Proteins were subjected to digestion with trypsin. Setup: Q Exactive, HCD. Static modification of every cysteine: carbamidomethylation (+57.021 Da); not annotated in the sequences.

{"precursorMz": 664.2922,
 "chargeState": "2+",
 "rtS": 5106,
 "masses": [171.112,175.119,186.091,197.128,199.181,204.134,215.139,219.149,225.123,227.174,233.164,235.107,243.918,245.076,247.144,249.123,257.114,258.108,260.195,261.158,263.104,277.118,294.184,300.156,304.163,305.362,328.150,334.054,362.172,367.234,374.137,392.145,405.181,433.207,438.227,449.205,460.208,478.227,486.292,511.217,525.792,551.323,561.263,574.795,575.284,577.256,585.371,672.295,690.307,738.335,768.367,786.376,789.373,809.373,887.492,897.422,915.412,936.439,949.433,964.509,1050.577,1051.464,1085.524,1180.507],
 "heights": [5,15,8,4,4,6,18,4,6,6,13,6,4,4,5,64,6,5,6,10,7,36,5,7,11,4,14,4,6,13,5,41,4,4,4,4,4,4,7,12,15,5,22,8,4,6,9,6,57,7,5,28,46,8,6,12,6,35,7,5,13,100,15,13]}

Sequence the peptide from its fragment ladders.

Since the precursor at m/z 664.2922 has charge 2+, its neutral mass is 1326.570 Da.

In the y series, reading runs from the C-terminus and begins at water plus a proton (19.018):
y1 175.119: +156.101 = R
y2 304.163: +129.044 = E
y3 433.207: +129.044 = E
y4 561.263: +128.056 = Q
y5 690.307: +129.044 = E
y6 789.373: +99.066 = V
y7 936.439: +147.066 = F
y8 1051.464: +115.025 = D
y9 1180.507: +129.043 = E
The gap from the last y ion to the whole peptide (MH+) is 147.07, which corresponds to F

b series read N-terminus first; origin at a proton (1.007):
b2 277.118: +276.111 = possibly E + F (order not shown)
b3 392.145: +115.027 = D

The match is the peptide FEDFVEQEER. Its calculated mass is 1326.573 Da.

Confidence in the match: 99%
Identified fragments:
175.119 → y1
219.149 → int FV-28
235.107 → int DF-28
245.076 → int ED
247.144 → int FV
249.123 → a2
258.108 → int EQ
263.104 → int DF
277.118 → b2
304.163 → y2
362.172 → int DFV
374.137 → b3-18
392.145 → b3
433.207 → y3
460.208 → y7-17^2
561.263 → y4
672.295 → y5-18
690.307 → y5
789.373 → y6
936.439 → y7
1051.464 → y8
1180.507 → y9